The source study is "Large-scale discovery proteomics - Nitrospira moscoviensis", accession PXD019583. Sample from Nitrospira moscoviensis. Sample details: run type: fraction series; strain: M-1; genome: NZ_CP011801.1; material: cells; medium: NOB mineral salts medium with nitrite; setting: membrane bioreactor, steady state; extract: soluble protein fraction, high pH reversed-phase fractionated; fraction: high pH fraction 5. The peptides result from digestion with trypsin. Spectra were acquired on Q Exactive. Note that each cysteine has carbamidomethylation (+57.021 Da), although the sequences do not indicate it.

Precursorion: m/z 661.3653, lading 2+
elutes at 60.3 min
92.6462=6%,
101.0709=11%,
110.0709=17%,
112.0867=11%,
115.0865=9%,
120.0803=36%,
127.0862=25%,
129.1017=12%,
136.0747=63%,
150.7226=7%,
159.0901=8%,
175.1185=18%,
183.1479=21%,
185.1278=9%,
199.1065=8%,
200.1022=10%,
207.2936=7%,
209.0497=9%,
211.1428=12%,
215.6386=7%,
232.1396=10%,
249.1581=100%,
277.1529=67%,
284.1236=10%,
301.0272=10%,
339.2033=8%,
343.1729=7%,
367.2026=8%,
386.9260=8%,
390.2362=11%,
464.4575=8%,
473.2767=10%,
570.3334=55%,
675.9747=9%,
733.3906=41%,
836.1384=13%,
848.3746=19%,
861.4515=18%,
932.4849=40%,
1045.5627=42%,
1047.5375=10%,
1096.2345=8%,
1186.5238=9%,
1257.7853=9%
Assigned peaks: 175.1185 (y1), 232.1396 (y2), 473.2767 (y4), 570.3334 (y5), 733.3906 (y6), 367.2026 (y6++), 861.4515 (y7), 932.4849 (y8), 1045.5627 (y9), 277.1529 (b2), 390.2362 (b3), 343.1729 (y3-NH3), 249.1581 (a2), 183.1479 (int. PL-CO), 185.1278 (int. LA), 200.1022 (int. AQ), 211.1428 (int. PL), 339.2033 (int. PLQ), 101.0709 (imm. Q), 112.0867 (imm. R-NH3), 136.0747 (imm. Y)
Ranking:
* YILAQYPLQGR (prob. 99%)
PTMs: none
Formula: C62H96N16O16
Precursor error: -2.2 ppm
Bond coverage: 8 of 10
Order not fixed by the main ion series: Y1-I2, L8-Q9